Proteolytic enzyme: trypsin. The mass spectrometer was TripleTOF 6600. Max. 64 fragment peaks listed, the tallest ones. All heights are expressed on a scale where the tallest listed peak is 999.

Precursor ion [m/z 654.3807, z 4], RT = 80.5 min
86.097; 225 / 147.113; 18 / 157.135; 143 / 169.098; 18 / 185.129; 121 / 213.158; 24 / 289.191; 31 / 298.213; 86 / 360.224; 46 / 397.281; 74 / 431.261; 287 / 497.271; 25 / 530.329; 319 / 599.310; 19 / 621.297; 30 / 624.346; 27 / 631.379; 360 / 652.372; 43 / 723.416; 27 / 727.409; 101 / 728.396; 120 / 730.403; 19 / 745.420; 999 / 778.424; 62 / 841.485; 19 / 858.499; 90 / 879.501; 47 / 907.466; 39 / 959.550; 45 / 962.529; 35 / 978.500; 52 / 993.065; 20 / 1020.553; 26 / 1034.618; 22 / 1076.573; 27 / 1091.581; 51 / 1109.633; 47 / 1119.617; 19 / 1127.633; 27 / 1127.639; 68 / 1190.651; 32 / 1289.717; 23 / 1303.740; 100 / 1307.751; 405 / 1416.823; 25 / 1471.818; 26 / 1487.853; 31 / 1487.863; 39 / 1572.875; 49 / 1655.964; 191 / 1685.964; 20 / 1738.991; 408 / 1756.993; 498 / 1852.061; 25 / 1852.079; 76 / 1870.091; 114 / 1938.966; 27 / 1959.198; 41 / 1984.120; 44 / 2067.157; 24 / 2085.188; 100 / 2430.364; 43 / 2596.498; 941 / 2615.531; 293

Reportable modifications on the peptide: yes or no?
No.

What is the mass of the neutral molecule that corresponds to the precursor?
2613.494 Da; that is (m/z − 1.00728) times 4.

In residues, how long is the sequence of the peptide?
Residues: 26.

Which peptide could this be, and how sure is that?
AILVIAEHDNKVLAPATLNTVAAAAK 0.99

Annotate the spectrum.
86.097: L/I immonium; 147.113: y1; 157.135: a2; 169.098: internal AP; 185.129: b2; 213.158: internal LV; 289.191: y3; 298.213: b3; 360.224: y4; 397.281: b4; 431.261: y5; 497.271: internal PATLN; 530.329: y6; 631.379: y7; 652.372: b12(2+); 727.409: y8-H2O; 728.396: y8-NH3; 745.420: y8; 841.485: y9-NH3; 858.499: y9; 959.550: y10; 962.529: b9; 1076.573: b10; 1119.617: b22-NH3(2+); 1127.639: y12; 1190.651: b24-NH3(2+); 1303.740: b12; 1307.751: precursor(2+); 1416.823: b13; 1487.863: b14; 1655.964: b16; 1738.991: b17-H2O; 1756.993: b17; 1852.061: b18-H2O; 1870.091: b18; 1984.120: b19; 2067.157: b20-H2O; 2085.188: b20; 2430.364: y24